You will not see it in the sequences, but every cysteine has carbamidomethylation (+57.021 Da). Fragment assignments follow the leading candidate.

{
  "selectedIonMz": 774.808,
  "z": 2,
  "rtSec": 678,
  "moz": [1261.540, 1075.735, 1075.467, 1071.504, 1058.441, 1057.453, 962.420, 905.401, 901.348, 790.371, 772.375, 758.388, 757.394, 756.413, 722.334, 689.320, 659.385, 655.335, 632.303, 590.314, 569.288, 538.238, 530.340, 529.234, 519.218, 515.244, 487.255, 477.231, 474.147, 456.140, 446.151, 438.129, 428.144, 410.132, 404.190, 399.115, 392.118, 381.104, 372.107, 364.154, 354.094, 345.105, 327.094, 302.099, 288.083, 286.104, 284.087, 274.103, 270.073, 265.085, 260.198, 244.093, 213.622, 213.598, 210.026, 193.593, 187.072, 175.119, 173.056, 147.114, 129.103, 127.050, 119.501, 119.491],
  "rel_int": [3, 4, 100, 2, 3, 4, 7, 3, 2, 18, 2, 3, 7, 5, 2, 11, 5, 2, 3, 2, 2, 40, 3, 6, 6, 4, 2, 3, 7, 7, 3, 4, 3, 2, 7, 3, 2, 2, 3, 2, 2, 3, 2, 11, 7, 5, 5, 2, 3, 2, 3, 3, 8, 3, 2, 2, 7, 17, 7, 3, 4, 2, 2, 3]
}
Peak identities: 1075.467 (y10); 538.238 (y10²⁺); 790.371 (y7); 175.119 (y1); 689.320 (y6); 302.099 (internal DGE); 173.056 (b2); 288.083 (b3); 187.072 (internal GE); 962.420 (y9); 456.140 (b5-H2O); 474.147 (b5); 404.190 (y3); 529.234 (y10-H2O²⁺); 519.218 (y4); 284.087 (internal DGE-H2O); 286.104 (internal P[+15.9949]GD); 1057.453 (y10-H2O); 905.401 (y8); 345.105 (b4); 270.073 (b3-H2O); 1058.441 (y10-NH3); 446.151 (a5); 632.303 (y5); 1261.540 (y12); 327.094 (b4-H2O); 274.103 (internal GDT)
Interpretation: GDDGEP[+15.9949]GDTGLDNDR [0.90]
PTMs: oxidation on P6; Calculated monoisotopic mass: 1547.5972 Da; Share of listed intensity explained: 73%; Bonds covered: 12 of 14; From protein: Collagen alpha-1(VI) chain (col6a1, A0AB32U3A8); Organism: Danio rerio

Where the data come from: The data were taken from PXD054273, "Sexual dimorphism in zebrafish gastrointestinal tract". The sample originates from Danio rerio. GI tract homogenized in 1% SDS with sonication; proteins run ~2 cm into 12% SDS-PAGE, in-gel reduction, alkylation and trypsin digestion; peptides extracted with formic acid/acetonitrile; label-free LC-MS/MS on Q Exactive HF. Sample details: material: gastrointestinal tract. Digested with trypsin. These are HCD spectra acquired on Q Exactive HF.